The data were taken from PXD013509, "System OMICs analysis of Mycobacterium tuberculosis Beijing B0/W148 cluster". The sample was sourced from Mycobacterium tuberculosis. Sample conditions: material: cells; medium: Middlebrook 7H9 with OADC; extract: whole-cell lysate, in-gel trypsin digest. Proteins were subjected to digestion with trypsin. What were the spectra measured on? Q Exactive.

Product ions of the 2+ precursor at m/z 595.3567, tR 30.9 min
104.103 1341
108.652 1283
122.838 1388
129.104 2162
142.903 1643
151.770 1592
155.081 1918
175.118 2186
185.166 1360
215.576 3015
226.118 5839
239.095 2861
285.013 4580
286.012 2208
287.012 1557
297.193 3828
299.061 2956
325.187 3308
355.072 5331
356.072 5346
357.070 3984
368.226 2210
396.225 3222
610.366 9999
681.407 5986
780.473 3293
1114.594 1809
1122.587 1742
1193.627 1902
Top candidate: LAPGAVAPAPLGR
ID confidence: 90%
Elemental formula: C54H92N16O14 | Calculated monoisotopic mass: 1188.6979 Da | Intensity explained: 38% | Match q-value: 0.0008 | Protein match: tRNA (adenine(58)-N(1))-methyltransferase TrmI (trmI, P9WFZ1) | Location: 261-273
Interpreted peaks: 175.118: y1, 226.118: int APG, 325.187: int PGAV, 396.225: int PGAVA, 610.366: y6, 681.407: y7, 780.473: y8